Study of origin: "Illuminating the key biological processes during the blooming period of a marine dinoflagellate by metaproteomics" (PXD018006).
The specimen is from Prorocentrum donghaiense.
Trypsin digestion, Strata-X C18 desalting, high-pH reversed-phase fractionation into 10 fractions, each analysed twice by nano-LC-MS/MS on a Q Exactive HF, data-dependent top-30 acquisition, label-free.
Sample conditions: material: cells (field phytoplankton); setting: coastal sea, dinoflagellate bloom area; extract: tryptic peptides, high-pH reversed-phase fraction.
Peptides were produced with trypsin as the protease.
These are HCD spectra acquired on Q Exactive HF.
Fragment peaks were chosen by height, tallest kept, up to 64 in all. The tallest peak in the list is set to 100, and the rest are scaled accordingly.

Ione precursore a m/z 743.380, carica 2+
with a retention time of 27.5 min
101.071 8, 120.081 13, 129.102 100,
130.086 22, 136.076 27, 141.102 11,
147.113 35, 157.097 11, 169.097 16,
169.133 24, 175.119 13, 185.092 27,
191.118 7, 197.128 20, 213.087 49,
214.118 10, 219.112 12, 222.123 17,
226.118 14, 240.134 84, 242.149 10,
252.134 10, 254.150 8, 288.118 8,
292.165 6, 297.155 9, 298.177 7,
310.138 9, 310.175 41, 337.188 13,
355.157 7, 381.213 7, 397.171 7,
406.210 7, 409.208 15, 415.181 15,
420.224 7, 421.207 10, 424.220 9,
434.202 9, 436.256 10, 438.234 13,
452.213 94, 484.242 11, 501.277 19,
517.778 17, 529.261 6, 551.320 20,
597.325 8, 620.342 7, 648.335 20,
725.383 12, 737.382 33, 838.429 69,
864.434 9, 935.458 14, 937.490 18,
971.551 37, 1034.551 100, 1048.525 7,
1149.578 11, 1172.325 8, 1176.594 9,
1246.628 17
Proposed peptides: {"(pyro)-QKPDPVTGELQYK": "99%"}
Calculated mass: 1484.7511 Da
Bonds covered: 10 of 12
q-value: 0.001
Assignments:
- y1 +K, 147.113
- y2 +Y, 310.175
- y3 +Q, 438.234
- y4 +L, 551.320
- y6 +GE, 737.382
- y7 +T, 838.429
- y8 +V, 937.490
- y9 +P, 1034.551
- y9++, 517.778
- y10 +D, 1149.578
- y11 +P, 1246.628
- b2 +(pyro)-QK, 240.134
- b3 +P, 337.188
- b4 +D, 452.213
- b6 +PV, 648.335
- b10, 1048.525
- b11 +Q, 1176.594
- y1-H2O, 129.102
- y1-NH3, 130.086
- y2-H2O, 292.165
- y3-H2O, 420.224
- y3-NH3, 421.207
- b2-H2O, 222.123
- b4-H2O, 434.202
- a4, 424.220
- a6, 620.342
- internal PV-CO, 169.133
- internal PD-CO, 185.092
- internal PV, 197.128
- internal PD, 213.087
- internal LQ, 242.149
- internal TGE, 288.118
- internal PVT, 298.177
- internal PDP, 310.138
- internal PDPV, 409.208
- internal PVTGE, 484.242
- internal PVTGEL, 597.325
- Q immonium, 101.071
- Y immonium, 136.076